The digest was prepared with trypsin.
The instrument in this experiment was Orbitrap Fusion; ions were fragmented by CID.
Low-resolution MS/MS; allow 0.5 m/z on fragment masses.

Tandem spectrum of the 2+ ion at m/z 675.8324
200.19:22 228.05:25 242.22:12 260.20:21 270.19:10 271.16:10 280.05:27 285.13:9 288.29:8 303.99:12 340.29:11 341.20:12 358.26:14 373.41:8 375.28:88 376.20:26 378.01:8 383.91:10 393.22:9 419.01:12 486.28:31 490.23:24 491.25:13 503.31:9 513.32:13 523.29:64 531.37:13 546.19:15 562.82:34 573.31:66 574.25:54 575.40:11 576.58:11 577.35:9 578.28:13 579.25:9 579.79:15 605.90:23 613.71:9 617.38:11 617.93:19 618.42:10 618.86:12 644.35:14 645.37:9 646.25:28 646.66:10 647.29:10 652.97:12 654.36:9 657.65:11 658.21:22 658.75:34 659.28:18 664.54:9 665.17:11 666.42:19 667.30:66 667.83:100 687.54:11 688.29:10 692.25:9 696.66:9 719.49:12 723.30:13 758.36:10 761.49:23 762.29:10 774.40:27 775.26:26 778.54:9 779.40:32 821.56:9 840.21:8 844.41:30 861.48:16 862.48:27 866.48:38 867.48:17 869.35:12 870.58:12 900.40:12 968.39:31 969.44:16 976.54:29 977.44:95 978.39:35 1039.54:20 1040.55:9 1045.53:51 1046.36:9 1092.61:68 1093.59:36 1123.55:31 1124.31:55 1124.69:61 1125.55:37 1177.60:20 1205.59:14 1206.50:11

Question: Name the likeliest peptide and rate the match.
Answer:
1) NLFDSSNPTSLR (prob. 0.99)

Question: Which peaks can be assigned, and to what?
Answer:
m/z 200.19: a2
m/z 228.05: b2
m/z 288.29: y2
m/z 358.26: b3-NH3 or y3-NH3
m/z 375.28: y3 or b3
m/z 490.23: b4
m/z 573.31: y5
m/z 577.35: b5
m/z 687.54: y6
m/z 774.40: y7
m/z 861.48: y8
m/z 976.54: y9
m/z 1045.53: b10-H2O
m/z 1046.36: b10-H2O isotope
m/z 1123.55: y10

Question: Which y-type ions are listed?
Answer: y2, y5, y6, y7, y8, y9 and y10.

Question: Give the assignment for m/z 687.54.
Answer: Identity of m/z 687.54: y6 - the last 6 residues (NPTSLR), charge 1+.

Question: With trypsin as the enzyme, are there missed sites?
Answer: Count: 0.

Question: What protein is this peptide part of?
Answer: Major facilitator superfamily (MFS) profile domain-containing protein (AB1Y20_009037, A0AB34K3P3), residues 315 to 326.